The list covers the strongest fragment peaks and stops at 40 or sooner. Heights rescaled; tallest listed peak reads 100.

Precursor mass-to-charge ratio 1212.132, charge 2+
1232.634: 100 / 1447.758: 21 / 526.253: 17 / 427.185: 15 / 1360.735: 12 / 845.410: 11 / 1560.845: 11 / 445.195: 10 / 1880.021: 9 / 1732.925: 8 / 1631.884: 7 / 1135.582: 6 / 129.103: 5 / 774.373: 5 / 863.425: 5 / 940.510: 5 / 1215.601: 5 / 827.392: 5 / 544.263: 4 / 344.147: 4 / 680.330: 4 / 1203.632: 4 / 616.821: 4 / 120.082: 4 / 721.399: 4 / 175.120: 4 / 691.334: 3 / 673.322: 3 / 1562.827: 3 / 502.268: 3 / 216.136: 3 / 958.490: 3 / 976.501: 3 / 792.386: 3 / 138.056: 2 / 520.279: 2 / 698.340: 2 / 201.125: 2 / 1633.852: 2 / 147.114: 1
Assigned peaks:
m/z 175.120: y1
m/z 721.399: y6
m/z 1135.582: y10
m/z 1232.634: y11
m/z 616.821: y11^2
m/z 1360.735: y12
m/z 1447.758: y13
m/z 1560.845: y14
m/z 1631.884: y15
m/z 1732.925: y16
m/z 1880.021: y17
m/z 940.510: y17^2
m/z 344.147: b3
m/z 445.195: b4
m/z 544.263: b5
m/z 691.334: b6
m/z 792.386: b7
m/z 863.425: b8
m/z 976.501: b9
m/z 1215.601: y11-NH3
m/z 427.185: b4-H2O
m/z 526.253: b5-H2O
m/z 673.322: b6-H2O
m/z 774.373: b7-H2O
m/z 845.410: b8-H2O
m/z 958.490: b9-H2O
m/z 1203.632: precursor-NH3^2
m/z 201.125: internal TV
m/z 216.136: internal SK
m/z 120.082: immonium F
Hits:
  DDITVFTALSKPPTSEFVNVSR [0.99]
Chemical formula: C108H171N27O36
Bond coverage: 12 of 21
Neutral mass: 2422.249 Da

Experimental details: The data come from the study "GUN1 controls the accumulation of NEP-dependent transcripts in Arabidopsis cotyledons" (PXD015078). Sample organism: Arabidopsis thaliana. Experimental condition: strain: Col-0; genotype: wild type; material: seedlings (cotyledons); treatment: lincomycin; time: 6 days after sowing; extract: soluble protein fraction. Digestion protease: trypsin. Acquisition was done on Q Exactive.